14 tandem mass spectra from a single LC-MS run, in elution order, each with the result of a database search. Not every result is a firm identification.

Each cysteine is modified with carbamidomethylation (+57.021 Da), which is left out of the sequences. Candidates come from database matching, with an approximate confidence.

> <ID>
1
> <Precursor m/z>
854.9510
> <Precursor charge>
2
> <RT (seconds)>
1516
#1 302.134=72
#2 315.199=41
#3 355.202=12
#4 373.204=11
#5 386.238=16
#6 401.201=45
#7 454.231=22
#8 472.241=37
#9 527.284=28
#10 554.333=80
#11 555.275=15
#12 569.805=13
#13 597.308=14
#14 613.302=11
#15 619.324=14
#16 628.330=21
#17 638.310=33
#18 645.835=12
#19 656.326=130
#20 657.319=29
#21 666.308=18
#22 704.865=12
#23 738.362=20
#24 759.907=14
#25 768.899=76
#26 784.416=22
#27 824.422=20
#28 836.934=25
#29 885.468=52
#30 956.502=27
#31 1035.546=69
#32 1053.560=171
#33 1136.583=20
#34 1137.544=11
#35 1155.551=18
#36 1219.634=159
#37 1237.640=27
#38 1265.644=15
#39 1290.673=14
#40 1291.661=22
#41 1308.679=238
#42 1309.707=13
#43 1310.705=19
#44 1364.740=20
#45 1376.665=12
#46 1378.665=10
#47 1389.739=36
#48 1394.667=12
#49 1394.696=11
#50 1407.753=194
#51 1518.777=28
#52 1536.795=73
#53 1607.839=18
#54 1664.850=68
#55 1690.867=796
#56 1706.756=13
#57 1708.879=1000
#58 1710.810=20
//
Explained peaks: [(315.20, "y3"), (386.24, "y4"), (554.33, "y6"), (784.42, "y8"), (885.47, "y9"), (956.50, "y10"), (1053.56, "y11"), (527.28, "y11 2+"), (1136.58, "y12"), (1237.64, "y13"), (619.32, "y13 2+"), (1308.68, "y14"), (1407.75, "y15"), (1536.80, "y16"), (768.90, "y16 2+"), (1607.84, "y17"), (302.13, "b3"), (401.20, "b4"), (472.24, "b5"), (656.33, "b7"), (824.42, "b9"), (1155.55, "b12"), (1394.67, "b15"), (1035.55, "y11-H2O"), (1219.63, "y13-H2O"), (1290.67, "y14-H2O"), (1291.66, "y14-NH3"), (645.84, "y14-H2O 2+"), (1389.74, "y15-H2O"), (1518.78, "y16-H2O"), (759.91, "y16-H2O 2+"), (454.23, "b5-H2O"), (555.28, "b6-H2O"), (638.31, "b7-H2O"), (1137.54, "b12-H2O"), (1376.67, "b15-H2O"), (628.33, "a7"), (1708.88, "parent")]
Proposed peptides: {"TAEVATT(-18.01)PATTEPAAPAK": "leaning", "TAEVAT(-18.01)TPATTEPAAPAK": "doubtful"}
From protein: DUF1573 domain-containing protein (D1632_06425, A0A3M7LBB2)

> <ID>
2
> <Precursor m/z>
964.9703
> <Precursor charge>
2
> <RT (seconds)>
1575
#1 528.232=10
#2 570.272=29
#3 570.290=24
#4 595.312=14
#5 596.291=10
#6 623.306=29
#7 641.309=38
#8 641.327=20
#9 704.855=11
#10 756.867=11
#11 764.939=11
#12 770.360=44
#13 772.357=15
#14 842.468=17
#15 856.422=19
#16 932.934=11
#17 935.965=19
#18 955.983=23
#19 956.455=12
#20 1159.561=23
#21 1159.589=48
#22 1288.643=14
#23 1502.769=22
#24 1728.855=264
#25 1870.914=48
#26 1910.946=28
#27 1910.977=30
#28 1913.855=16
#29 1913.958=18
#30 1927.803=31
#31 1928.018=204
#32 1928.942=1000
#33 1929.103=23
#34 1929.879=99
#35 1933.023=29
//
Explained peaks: [(1159.59, "y10"), (1288.64, "y11"), (1502.77, "y13"), (1728.86, "y15"), (528.23, "b5"), (641.31, "b6"), (770.36, "b7"), (856.42, "y15-NH3 2+"), (623.31, "b6-H2O"), (955.98, "parent-H2O 2+"), (956.46, "parent-NH3 2+"), (1928.94, "parent")]
Proposed peptides: {"AEPETLEPAQ(+0.98)EEKTVEK": "leaning"}

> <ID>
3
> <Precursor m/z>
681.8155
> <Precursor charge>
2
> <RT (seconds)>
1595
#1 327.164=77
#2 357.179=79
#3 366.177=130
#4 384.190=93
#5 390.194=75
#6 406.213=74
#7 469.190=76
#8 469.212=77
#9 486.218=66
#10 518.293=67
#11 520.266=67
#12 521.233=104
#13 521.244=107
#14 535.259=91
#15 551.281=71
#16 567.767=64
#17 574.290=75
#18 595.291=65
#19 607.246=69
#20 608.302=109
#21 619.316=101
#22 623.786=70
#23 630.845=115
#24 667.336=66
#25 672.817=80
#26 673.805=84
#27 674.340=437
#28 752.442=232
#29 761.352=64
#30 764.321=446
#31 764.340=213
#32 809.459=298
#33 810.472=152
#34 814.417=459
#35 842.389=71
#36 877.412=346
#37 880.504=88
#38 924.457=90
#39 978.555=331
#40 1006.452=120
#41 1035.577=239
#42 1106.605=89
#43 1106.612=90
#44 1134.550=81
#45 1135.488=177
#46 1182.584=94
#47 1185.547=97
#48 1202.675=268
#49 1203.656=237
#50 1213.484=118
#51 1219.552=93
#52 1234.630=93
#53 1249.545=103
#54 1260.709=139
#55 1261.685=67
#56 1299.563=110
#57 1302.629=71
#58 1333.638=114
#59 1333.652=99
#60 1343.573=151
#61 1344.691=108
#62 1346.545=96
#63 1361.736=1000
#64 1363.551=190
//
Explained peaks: [(390.19, "y3"), (521.24, "y4"), (764.32, "y6"), (877.41, "y7"), (1006.45, "y8"), (1135.49, "y9"), (1249.55, "y10"), (357.18, "b3"), (486.22, "b4"), (842.39, "b7"), (469.19, "b4-NH3"), (672.82, "parent-H2O 2+")]
Proposed peptides: {"LNEEINQ(+0.98)MQDK": "leaning", "LNEEIN(+0.98)QMQDK": "doubtful"}
From protein: OmpH family outer membrane protein (D1631_04805, A0A3M7LE65)

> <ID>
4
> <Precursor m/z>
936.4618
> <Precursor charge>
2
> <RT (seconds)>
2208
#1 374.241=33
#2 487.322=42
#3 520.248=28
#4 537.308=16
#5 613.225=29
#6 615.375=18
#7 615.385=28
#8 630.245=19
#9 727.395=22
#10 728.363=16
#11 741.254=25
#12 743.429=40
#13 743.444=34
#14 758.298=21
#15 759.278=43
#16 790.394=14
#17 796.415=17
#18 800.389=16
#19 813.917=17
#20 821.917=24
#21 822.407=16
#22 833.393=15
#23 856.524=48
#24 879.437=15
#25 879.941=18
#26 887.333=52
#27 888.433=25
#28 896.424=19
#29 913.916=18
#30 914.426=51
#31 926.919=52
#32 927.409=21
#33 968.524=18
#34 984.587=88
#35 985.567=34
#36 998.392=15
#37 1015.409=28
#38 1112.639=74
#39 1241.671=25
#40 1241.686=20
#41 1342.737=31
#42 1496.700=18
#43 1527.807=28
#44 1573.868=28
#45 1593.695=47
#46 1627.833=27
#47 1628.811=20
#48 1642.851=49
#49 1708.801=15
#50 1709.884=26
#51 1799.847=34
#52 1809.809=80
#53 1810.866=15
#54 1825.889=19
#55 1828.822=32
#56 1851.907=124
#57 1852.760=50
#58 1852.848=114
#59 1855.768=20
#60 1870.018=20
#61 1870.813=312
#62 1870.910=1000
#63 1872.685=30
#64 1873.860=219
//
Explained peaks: [(374.24, "y3"), (487.32, "y4"), (615.39, "y5"), (743.44, "y6"), (856.52, "y7"), (984.59, "y9"), (1112.64, "y10"), (1241.69, "y11"), (1342.74, "y12"), (1527.81, "y14"), (1642.85, "y15"), (821.92, "y15 2+"), (879.44, "y16 2+"), (727.40, "y13-NH3 2+"), (613.23, "b6-H2O"), (998.39, "b10-H2O"), (1708.80, "b16-NH3"), (879.94, "y16 2+ M+1")]
Proposed peptides: {"NDN(+0.98)GQTEQGALQQLNIK": "leaning", "NDNGQTEQGALQQLNIK picked at isotope +1": "doubtful"}

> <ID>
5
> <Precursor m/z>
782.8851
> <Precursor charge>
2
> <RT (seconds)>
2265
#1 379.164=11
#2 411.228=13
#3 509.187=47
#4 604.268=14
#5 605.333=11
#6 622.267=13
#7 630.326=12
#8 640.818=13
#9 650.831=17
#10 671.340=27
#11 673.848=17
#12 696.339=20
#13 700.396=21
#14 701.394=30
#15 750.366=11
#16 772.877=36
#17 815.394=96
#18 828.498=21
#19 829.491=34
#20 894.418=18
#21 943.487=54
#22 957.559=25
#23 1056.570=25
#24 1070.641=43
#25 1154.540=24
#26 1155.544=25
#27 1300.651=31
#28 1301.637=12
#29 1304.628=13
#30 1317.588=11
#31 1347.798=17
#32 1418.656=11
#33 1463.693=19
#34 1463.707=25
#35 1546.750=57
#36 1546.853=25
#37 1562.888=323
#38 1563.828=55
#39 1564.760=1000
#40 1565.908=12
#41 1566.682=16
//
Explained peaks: [(411.23, "y3"), (671.34, "y5"), (815.39, "y7"), (943.49, "y8"), (1056.57, "y9"), (1300.65, "y11"), (650.83, "y11 2+"), (1463.71, "y12"), (509.19, "b4"), (622.27, "b5"), (750.37, "b6"), (894.42, "b8"), (1154.54, "b10"), (1317.59, "b11"), (1418.66, "b12"), (604.27, "b5-H2O"), (1564.76, "parent"), (1155.54, "b10 M+1")]
Proposed peptides: {"TYDEIKGSPYYTK": "confident"}
Precursor mass error: +6.4 ppm | Bond coverage: 9 of 12 | Order taken from the database: D3-E4, G7-S8, P9-Y10

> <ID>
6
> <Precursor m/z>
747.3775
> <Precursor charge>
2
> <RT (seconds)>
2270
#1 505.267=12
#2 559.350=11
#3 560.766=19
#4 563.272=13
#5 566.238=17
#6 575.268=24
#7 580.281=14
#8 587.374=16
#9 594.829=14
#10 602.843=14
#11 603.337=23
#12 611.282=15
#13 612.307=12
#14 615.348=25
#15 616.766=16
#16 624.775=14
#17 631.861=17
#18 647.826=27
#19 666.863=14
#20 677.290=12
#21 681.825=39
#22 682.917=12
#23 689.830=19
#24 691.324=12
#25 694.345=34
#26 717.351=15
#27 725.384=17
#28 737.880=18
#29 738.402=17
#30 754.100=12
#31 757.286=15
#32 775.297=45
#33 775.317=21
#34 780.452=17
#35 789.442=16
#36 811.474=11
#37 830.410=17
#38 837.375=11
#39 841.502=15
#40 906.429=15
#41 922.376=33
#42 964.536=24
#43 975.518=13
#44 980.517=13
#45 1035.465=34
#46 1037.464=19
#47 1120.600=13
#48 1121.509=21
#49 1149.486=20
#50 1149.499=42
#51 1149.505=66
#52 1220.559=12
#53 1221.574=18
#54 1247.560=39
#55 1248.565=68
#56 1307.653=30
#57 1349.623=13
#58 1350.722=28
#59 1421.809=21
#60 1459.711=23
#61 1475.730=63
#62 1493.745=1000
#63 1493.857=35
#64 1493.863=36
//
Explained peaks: [(775.30, "b7"), (922.38, "b8"), (1035.47, "b9"), (1149.50, "b10"), (1248.57, "b11"), (757.29, "b7-H2O"), (566.24, "b10-H2O 2+"), (1121.51, "a10"), (1493.75, "parent")]
Proposed peptides: {"MDRQ(+0.98)GADFLNVVK": "tentative"}

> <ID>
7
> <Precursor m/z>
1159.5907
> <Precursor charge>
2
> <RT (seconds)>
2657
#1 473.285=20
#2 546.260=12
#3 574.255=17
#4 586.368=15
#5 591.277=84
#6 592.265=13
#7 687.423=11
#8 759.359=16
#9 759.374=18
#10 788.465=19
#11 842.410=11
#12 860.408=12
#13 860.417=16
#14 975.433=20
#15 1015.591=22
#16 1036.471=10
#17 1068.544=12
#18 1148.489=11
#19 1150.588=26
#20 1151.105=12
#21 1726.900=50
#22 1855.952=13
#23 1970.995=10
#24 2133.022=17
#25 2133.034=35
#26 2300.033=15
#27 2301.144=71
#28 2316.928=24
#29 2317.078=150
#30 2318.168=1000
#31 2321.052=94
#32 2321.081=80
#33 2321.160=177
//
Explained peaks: [(473.29, "y4"), (586.37, "y5"), (687.42, "y6"), (788.47, "y7"), (1015.59, "y9"), (1726.90, "y17"), (1855.95, "y18"), (2133.03, "y20"), (591.28, "b5"), (759.37, "b7"), (860.42, "b8"), (574.26, "b5-NH3"), (842.41, "b8-H2O"), (1150.59, "parent-NH3 2+")]
Proposed peptides: {"IAYNEPATNGDGVNLTTIQGIR picked at isotope +1": "fairly confident"}
Bond coverage: 10 of 21 | From protein: T9SS C-terminal target domain-containing protein (D1632_04700, A0A3M7LCL1) | Order taken from the database: I1-A2, Y3-N4, P6-A7, N9-V13, N14-L15, Q19-R22

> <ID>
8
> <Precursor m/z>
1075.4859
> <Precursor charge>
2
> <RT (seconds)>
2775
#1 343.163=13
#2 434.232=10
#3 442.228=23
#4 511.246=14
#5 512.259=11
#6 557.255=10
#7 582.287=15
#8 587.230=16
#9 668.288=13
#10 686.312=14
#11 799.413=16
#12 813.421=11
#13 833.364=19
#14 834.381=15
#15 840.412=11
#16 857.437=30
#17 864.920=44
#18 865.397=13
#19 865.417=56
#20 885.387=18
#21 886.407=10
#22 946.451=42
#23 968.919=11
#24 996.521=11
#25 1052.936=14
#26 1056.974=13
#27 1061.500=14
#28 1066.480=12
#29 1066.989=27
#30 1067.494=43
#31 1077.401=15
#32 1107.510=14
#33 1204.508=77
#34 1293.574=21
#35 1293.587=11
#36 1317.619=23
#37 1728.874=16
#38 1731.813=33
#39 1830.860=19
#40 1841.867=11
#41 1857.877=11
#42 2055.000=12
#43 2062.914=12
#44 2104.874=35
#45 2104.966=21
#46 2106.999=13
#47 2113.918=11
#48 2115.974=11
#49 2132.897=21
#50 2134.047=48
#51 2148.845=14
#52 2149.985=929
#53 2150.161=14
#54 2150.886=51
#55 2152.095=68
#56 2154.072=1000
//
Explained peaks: [(511.25, "y4"), (582.29, "y5"), (885.39, "y8"), (1204.51, "y11"), (1317.62, "y12"), (968.92, "y17 2+"), (343.16, "b3"), (442.23, "b4"), (557.26, "b5"), (686.31, "b6"), (833.36, "b7"), (946.45, "b8"), (668.29, "b6-H2O"), (1066.48, "parent-H2O 2+"), (1066.99, "parent-NH3 2+"), (1067.49, "parent-NH3 2+ M+1")]
Proposed peptides: {"VNEVDEFLN(+0.98)GFSDTAYSNK": "fairly confident"}
Precursor mass error: +3.9 ppm | Bond coverage: 10 of 18 | From protein: DUF4270 family protein (D1632_15710, A0A3M7L9W1) | Order taken from the database: V1-N2, N9-F11, S12-T14, Y16-K19

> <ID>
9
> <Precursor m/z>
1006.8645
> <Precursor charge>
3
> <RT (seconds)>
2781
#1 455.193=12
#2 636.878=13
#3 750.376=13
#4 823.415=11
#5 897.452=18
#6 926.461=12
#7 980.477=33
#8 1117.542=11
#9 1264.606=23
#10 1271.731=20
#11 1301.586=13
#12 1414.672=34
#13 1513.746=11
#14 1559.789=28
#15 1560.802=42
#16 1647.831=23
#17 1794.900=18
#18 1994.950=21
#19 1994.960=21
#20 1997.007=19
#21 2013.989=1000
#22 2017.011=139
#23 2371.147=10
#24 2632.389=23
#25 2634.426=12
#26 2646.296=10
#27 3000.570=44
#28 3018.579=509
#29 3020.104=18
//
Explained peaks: [(1271.73, "y11"), (2632.39, "y24"), (1301.59, "b13"), (1414.67, "b14"), (1513.75, "b15"), (2646.30, "b25"), (3018.58, "parent")]
Proposed peptides: {"ELGSPSQ(+0.98)KSDDGVLVAYPNPAKDYLIIK": "tentative"}

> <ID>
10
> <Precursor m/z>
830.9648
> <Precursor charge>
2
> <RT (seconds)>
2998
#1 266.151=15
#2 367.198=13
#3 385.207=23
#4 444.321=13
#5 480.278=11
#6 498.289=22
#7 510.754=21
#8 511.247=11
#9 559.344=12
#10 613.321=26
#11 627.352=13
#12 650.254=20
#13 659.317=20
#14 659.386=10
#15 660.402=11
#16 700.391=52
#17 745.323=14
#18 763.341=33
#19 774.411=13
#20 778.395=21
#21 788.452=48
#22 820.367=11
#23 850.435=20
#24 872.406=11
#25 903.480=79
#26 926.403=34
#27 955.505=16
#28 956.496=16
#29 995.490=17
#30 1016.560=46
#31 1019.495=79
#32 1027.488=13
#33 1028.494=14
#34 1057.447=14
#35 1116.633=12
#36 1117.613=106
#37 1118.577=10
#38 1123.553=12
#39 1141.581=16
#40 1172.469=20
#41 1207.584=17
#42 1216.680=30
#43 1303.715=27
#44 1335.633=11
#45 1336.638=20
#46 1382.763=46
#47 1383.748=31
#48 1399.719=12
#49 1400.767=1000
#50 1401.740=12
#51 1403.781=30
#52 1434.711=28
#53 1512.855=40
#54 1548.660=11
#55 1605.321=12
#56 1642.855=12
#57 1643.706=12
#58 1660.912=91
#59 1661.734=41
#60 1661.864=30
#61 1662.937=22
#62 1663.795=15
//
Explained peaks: [(444.32, "y4"), (559.34, "y5"), (660.40, "y6"), (788.45, "y7"), (903.48, "y8"), (1016.56, "y9"), (1117.61, "y10"), (1216.68, "y11"), (1303.72, "y12"), (1400.77, "y13"), (1401.74, "b13"), (1382.76, "y13-H2O"), (1383.75, "y13-NH3"), (627.35, "b6-H2O"), (1660.91, "parent"), (385.21, "PSVT internal"), (613.32, "PSVTLD internal")]
Proposed peptides: {"FLPSVTLDQTN(+0.98)AIIK": "fairly confident"}
Precursor mass error: +4.0 ppm | Bond coverage: 11 of 14 | Order taken from the database: F1-L2, A12-I13, I14-K15

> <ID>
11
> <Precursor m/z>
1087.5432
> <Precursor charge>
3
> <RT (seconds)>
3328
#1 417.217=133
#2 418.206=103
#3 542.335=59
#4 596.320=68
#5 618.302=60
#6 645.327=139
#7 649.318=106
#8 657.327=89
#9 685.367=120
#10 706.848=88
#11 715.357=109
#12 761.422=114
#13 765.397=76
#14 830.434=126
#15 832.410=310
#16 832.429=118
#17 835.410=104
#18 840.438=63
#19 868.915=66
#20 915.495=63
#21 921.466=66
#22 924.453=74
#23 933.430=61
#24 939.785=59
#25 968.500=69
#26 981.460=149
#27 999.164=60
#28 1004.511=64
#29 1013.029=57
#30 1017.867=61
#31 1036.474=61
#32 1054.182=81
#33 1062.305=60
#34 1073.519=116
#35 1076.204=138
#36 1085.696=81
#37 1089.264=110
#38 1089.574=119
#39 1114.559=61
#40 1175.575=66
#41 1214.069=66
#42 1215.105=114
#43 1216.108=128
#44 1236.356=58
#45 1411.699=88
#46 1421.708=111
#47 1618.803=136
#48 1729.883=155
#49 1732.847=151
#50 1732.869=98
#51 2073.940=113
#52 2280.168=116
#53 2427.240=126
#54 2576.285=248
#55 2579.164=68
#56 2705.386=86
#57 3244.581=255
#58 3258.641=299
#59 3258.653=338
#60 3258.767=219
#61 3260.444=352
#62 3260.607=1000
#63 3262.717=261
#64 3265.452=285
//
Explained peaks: [(417.22, "y3"), (645.33, "y5"), (1618.80, "y14"), (1732.87, "y15"), (1215.11, "y22 2+"), (2576.29, "y23"), (832.43, "b7"), (1411.70, "b13-H2O"), (3260.61, "parent")]
Proposed peptides: {"TVQINEFPNN(+0.98)SALVNPTLAQQFSTDIQNR": "doubtful", "TVQINEFPN(+0.98)NSALVNPTLAQQFSTDIQNR": "doubtful", "TVQINEFPNNSALVNPTLAQQFSTDIQNR(+0.98)": "doubtful"}

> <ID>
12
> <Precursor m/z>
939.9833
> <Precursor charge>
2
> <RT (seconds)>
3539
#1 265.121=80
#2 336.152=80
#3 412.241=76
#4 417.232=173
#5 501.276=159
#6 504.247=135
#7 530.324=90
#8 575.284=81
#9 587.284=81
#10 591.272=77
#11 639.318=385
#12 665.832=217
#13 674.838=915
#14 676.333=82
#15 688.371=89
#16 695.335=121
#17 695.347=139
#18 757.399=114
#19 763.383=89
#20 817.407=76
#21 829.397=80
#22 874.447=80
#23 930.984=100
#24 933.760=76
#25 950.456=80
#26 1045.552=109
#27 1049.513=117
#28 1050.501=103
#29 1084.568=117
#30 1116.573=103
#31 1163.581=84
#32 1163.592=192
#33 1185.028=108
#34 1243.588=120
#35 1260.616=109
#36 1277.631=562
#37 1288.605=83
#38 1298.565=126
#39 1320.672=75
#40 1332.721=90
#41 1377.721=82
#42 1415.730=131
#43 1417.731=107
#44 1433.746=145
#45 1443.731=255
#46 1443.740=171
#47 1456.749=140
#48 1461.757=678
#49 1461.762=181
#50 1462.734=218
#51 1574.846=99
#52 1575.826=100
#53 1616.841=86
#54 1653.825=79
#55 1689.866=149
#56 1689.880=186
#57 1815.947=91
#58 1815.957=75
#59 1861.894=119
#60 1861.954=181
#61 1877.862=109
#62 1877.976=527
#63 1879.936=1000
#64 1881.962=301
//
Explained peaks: [(417.23, "y4"), (530.32, "y5"), (265.12, "b2"), (336.15, "b3"), (1050.50, "b10"), (1163.59, "b11"), (1277.63, "b12"), (639.32, "b12 2+"), (674.84, "b13 2+"), (1461.76, "b14"), (1574.85, "b15"), (1689.87, "b16"), (676.33, "b6-H2O"), (1260.62, "b12-NH3"), (665.83, "b13-H2O 2+"), (1443.74, "b14-H2O"), (930.98, "parent-NH3 2+"), (1877.98, "parent")]
Proposed peptides: {"TYAAMRPSATLNAIIDGI picked at isotope +1": "tentative"}

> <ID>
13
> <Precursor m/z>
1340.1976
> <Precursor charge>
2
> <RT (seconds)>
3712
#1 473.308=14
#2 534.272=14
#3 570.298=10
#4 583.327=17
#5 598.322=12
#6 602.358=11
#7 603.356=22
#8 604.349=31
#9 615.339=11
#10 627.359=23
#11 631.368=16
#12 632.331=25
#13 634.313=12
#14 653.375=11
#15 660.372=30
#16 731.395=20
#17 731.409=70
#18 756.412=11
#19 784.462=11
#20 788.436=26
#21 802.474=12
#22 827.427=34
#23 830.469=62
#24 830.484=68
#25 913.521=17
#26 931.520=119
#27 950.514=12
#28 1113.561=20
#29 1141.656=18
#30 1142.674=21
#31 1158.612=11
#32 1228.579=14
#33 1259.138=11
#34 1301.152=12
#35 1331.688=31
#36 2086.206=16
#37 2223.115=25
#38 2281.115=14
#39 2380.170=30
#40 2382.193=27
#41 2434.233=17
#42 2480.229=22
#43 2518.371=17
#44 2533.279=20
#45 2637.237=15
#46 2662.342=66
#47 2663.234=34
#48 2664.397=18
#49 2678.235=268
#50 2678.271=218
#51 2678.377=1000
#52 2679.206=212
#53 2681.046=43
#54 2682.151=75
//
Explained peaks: [(473.31, "y4"), (602.36, "y5"), (788.44, "y6"), (2223.12, "y20"), (2480.23, "y23"), (603.36, "b6"), (660.37, "b7"), (731.41, "b8"), (830.48, "b9"), (931.52, "b10"), (1141.66, "b12"), (913.52, "b10-H2O"), (2678.38, "parent")]
Proposed peptides: {"VVVTGFGAVTPIGNNATEYWENLVK picked at isotope +1": "tentative", "VVVTGFGAVTPIGNN(+0.98)ATEYWENLVK": "doubtful", "VVVTGFGAVTPIGN(+0.98)NATEYWENLVK": "doubtful"}
From protein: 3-oxoacyl-[acyl-carrier-protein] synthase 2 (fabF, A0A3M7L5S0)

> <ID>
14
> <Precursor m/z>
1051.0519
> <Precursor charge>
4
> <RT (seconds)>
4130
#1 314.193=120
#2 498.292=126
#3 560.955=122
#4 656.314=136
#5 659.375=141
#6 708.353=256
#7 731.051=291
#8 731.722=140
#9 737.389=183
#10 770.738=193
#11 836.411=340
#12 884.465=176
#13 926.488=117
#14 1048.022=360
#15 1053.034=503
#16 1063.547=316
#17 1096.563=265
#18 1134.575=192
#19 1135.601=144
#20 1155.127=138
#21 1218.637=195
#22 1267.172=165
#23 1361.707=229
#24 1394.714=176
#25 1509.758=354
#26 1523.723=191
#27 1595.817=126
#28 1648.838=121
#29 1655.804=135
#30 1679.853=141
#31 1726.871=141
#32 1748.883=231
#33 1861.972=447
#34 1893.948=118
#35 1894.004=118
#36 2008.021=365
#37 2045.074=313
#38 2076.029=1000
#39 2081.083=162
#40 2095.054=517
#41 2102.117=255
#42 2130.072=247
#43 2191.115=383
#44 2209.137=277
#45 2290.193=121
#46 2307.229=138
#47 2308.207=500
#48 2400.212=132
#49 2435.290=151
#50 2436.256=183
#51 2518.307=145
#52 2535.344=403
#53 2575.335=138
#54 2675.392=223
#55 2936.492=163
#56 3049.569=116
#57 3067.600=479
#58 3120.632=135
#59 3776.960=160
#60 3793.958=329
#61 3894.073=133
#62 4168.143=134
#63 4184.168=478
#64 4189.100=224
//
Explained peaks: [(708.35, "y6"), (836.41, "y7"), (1063.55, "y9"), (1134.58, "y10"), (1361.71, "y12"), (1893.95, "y17"), (2435.29, "y22"), (1394.71, "b13"), (1509.76, "b14"), (1679.85, "b16"), (2209.14, "b21"), (2308.21, "b22"), (2436.26, "b23"), (1218.64, "b23 2+"), (2535.34, "b24"), (3067.60, "b29"), (1648.84, "y15-H2O"), (1748.88, "b17-H2O"), (1861.97, "b18-H2O"), (2191.12, "b21-H2O"), (1096.56, "b21-NH3 2+"), (2290.19, "b22-H2O"), (2518.31, "b24-NH3"), (2575.34, "b25-NH3"), (2675.39, "b26-H2O"), (2936.49, "b28-H2O"), (3049.57, "b29-H2O"), (3120.63, "b30-H2O")]
Proposed peptides: {"IPNATNINEVKEADVASLQ(+0.98)SIVQVGTFNIANLQYVDSPK": "tentative", "IPNATNINEVKEADVASLQSIVQVGTFNIANLQYVDSPK picked at isotope +1": "doubtful", "IPNATNINEVKEADVASLQSIVQ(+0.98)VGTFNIANLQYVDSPK": "doubtful"}

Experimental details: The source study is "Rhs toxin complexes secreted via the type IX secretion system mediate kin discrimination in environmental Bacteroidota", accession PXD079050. Sampled organism(s): Chryseobacterium nematophagum. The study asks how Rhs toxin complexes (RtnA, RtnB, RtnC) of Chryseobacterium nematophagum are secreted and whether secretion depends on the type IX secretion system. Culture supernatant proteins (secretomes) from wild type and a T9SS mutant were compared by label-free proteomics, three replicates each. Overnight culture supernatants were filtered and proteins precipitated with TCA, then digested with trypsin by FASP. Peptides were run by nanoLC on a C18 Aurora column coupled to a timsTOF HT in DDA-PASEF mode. The digest was prepared with trypsin. The instrument was timsTOF HT.